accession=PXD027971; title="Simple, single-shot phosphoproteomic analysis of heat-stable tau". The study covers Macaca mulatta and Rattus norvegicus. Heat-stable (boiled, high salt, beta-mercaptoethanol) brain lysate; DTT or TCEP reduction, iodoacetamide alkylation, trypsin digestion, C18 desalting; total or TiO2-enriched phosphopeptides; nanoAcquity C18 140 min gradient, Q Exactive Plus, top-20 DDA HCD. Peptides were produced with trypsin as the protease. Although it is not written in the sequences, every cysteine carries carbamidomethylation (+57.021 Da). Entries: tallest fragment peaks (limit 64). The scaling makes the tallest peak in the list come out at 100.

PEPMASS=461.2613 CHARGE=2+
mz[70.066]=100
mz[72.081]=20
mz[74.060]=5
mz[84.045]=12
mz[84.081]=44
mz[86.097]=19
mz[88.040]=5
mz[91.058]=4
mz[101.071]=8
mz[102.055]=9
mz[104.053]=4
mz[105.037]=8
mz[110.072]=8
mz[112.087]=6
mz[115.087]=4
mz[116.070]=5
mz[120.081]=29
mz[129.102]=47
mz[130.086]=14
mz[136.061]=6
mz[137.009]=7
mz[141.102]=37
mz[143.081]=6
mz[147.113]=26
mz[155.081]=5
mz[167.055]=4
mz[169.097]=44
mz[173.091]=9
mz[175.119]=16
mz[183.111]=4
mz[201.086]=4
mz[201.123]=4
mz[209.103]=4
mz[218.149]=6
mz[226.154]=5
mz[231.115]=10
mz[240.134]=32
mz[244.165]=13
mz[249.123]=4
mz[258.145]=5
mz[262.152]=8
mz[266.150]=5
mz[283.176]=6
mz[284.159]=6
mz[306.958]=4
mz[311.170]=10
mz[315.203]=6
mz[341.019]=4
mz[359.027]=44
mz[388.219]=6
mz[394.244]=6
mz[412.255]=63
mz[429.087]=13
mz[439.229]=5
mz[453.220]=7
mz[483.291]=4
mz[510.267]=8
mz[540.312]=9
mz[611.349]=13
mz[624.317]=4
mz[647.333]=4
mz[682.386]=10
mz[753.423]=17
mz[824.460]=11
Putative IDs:
* PAAAAGAPPAK, secure, 99%
Formula: C41H68N12O12 | Precursor error: +0.1 ppm | Intensity explained: 61% | Cleavages seen: 10 of 10 | Measured neutral mass: 920.508 Da
Annotated peaks: 70.07 [imm(P)], 84.08 [imm(K-NH3)], 115.09 [int(AA-CO)], 129.10 [y1-H2O], 130.09 [y1-NH3], 141.10 [a2], 143.08 [int(AA)], 147.11 [y1], 169.10 [b2], 201.12 [y2-NH3], 218.15 [y2], 240.13 [b3], 266.15 [int(APP)], 283.18 [a4], 311.17 [b4], 315.20 [y3], 394.24 [y4-H2O], 412.26 [y4], 439.23 [b6], 483.29 [y5], 510.27 [b7], 540.31 [y6], 611.35 [y7], 682.39 [y8], 753.42 [y9], 824.46 [y10]